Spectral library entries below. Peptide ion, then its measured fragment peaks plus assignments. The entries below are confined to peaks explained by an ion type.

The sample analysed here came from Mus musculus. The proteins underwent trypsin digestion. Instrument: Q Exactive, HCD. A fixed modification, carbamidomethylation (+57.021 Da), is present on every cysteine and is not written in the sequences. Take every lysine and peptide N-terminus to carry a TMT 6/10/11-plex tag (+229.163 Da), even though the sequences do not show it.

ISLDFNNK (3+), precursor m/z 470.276
120.081   100 <F immonium>, 230.170   63 <tag ion>, 262.118   2 <internal FN>, 315.259   7 <a1>, 343.254   16 <b1>, 376.275   23 <y1>, 402.291   3 <a2>, 412.275   7 <b2-H2O>,
430.286   30 <b2>, 473.291   4 <y2-NH3>, 490.318   15 <y2>, 515.375   5 <a3>, 525.359   2 <b3-H2O>, 543.370   11 <b3>, 587.334   9 <y3-NH3>, 604.359   8 <y3>,
658.396   57 <b4>, 734.402   2 <y4-NH3>, 777.469   2 <a5>, 805.467   3 <b5>
How sure: high, 99%

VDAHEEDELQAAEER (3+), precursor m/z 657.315
101.071   5 <Q immonium>, 102.055   14 <E immonium>, 110.071   100 <H immonium>, 112.087   4 <R-NH3 immonium>, 158.092   5 <y1-NH3>, 175.119   29 <y1>, 201.087   4 <internal AE>, 209.103   9 <internal AH>,
230.170   16 <tag ion>, 245.076   7 <internal ED>, 287.134   5 <y2-NH3>, 301.243   4 <a1>, 304.161   25 <y2>, 326.684   42 <b4^2+>, 329.238   6 <b1>, 391.205   27 <b5^2+>,
444.265   52 <b2>, 455.726   14 <b6^2+>, 487.307   9 <a3>, 504.239   13 <y4>, 513.240   40 <b7^2+>, 515.302   61 <b3>, 568.755   4 <b8-H2O^2+>, 575.277   22 <y5>,
577.761   22 <b8^2+>, 624.365   8 <a4>, 652.361   15 <b4>, 685.324   4 <y6-H2O>, 686.309   8 <y6-NH3>, 703.336   17 <y6>, 781.398   4 <b5>, 816.420   13 <y7>,
927.452   4 <y8-H2O>, 945.462   8 <y8>, 1025.474   4 <b7>, 1060.489   8 <y9>, 1189.533   7 <y10>, 1318.573   5 <y11>
How sure: high, 99%

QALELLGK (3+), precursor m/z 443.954
102.055   11 <E immonium>, 215.138   3 <internal LE-CO>, 230.170   24 <tag ion>, 243.134   1 <internal LE>, 273.694   1 <y3^2+>, 330.233   4 <y4^2+>, 358.228   19 <b1>, 376.275   25 <y1>,
401.270   5 <a2>, 429.265   43 <b2>, 433.296   100 <y2>, 514.354   5 <a3>, 542.349   34 <b3>, 546.380   25 <y3>, 643.396   12 <a4>, 659.461   4 <y4>,
671.391   77 <b4>, 756.480   4 <a5>, 784.475   14 <b5>, 788.505   1 <y5>
How sure: high, 99%

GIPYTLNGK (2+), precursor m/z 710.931
136.075   5 <Y immonium>, 230.170   77 <tag ion>, 233.128   12 <internal PY-CO>, 259.196   10 <a1>, 261.123   9 <internal PY>, 287.191   97 <b1>, 344.160   6 <internal PYT-H2O>, 362.170   10 <internal PYT>,
372.280   100 <a2>, 376.275   18 <y1>, 400.275   83 <b2>, 433.296   26 <y2>, 497.328   3 <b3>, 511.295   2 <y7^2+>, 530.312   4 <y3-NH3>, 547.339   31 <y3>,
701.924   2 <precursor-H2O^2+>, 761.468   18 <y5>, 874.525   4 <b6>, 924.533   10 <y6>, 988.563   4 <b7>, 1003.575   4 <y7-H2O>, 1004.560   8 <y7-NH3>, 1021.586   75 <y7>,
1134.672   3 <y8>
How sure: high, 99%